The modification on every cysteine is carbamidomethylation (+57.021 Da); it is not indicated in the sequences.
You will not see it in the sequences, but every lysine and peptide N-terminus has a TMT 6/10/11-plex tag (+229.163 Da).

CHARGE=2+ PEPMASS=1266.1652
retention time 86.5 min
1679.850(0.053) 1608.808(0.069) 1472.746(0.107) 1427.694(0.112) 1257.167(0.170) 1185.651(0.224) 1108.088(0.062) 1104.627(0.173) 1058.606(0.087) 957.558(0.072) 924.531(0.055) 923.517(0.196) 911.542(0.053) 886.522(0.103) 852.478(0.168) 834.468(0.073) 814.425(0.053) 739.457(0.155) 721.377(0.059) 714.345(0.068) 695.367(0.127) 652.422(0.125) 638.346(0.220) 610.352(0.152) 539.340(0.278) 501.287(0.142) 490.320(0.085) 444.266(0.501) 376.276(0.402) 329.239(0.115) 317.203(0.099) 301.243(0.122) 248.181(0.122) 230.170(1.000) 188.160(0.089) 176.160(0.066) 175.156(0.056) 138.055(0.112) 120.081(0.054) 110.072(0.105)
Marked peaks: imm H at 110.072 | imm F at 120.081 | cleaved tag at 230.170 | a1 at 301.243 | b1 at 329.239 | y1 at 376.276 | b2 at 444.266 | b3 at 501.287 | y2 at 539.340 | a4 at 610.352 | b4 at 638.346 | y3 at 652.422 | b12++ at 714.345 | b5-H2O at 721.377 | y4 at 739.457 | b6-H2O at 834.468 | b6 at 852.478 | y5 at 886.522 | b7 at 923.517 | y6 at 957.558 | y7 at 1104.627 | p-H2O++ at 1257.167 | b12 at 1427.694 | y12 at 1608.808 | y13 at 1679.850
Top hit: VDGHTLASSNTDFAFSLYK
Reliability: confident, 99%
Competing matches: n/a
Modifications: only the fixed ones
Elemental formula: C109[13C]8H177N25[15N]2O35
Precursor mass error: +1.9 ppm
Explained intensity: 77%
Bonds covered: 13 of 18
Neutral mass: 2530.316 Da

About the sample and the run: The sample under study is from Bos taurus. Naturally occurring bovine mastitis was studied by quantifying milk and serum proteome changes in healthy cows, cows with subclinical mastitis and cows with clinical mastitis. Samples from individual cows were TMT sixplex labelled together with a pooled internal standard and analysed by shotgun LC-MS/MS; these runs are the serum sets. The peptides come from proteins digested with trypsin. Acquisition was done on Q Exactive.